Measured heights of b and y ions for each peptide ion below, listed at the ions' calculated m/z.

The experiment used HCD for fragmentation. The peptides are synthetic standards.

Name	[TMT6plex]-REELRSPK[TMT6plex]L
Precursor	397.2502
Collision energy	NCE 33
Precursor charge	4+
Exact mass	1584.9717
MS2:
	132.102 , 0.56 "y1"
	193.639 , 0.33 "b1²⁺"
	258.161 , 0.22 "b2²⁺"
	293.710 , 0.11 "y3²⁺"
	305.185 , 1.00 "b5³⁺"
	322.682 , 0.67 "b3²⁺"
	334.196 , 0.22 "b6³⁺"
	379.224 , 0.44 "b4²⁺"
	415.276 , 0.33 "y5²⁺"
	457.274 , 0.11 "b5²⁺"
	471.819 , 1.00 "y6²⁺"
	489.360 , 0.78 "y2"
	536.340 , 0.33 "y7²⁺"
	549.317 , 0.33 "b7²⁺"
	586.413 , 0.56 "y3"
	600.861 , 0.22 "y8²⁺"
	673.445 , 0.11 "y4"

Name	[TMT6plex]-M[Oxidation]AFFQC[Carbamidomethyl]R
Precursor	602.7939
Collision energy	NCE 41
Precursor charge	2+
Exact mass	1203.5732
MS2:
	175.119 , 1.00 "y1"
	335.150 , 0.21 "y2"
	377.206 , 0.14 "b1"
	448.243 , 0.20 "b2"
	463.208 , 0.15 "y3"
	595.311 , 0.26 "b3"
	610.277 , 0.21 "y4"
	742.380 , 0.07 "b4"
	757.345 , 0.30 "y5"
	828.382 , 0.84 "y6"

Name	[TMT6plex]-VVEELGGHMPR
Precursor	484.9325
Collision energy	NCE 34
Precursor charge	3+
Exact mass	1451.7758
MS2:
	175.119 , 0.13 "y1"
	270.639 , 0.32 "y4²⁺"
	272.172 , 0.32 "y2"
	299.150 , 0.15 "y5²⁺"
	327.661 , 0.36 "y6²⁺"
	329.239 , 0.20 "b1"
	384.203 , 0.18 "y7²⁺"
	403.212 , 0.37 "y3"
	428.307 , 0.31 "b2"
	448.724 , 0.01 "y8²⁺"
	525.793 , 0.09 "b8²⁺"
	540.271 , 0.16 "y4"
	557.350 , 0.58 "b3"
	591.313 , 0.01 "b9²⁺"
	597.293 , 0.20 "y5"
	654.314 , 0.90 "y6"
	686.392 , 1.00 "b4"
	767.398 , 0.13 "y7"
	799.476 , 0.09 "b5"
	856.498 , 0.08 "b6"
	896.441 , 0.04 "y8"
	913.519 , 0.15 "b7"
	1025.483 , 0.02 "y9"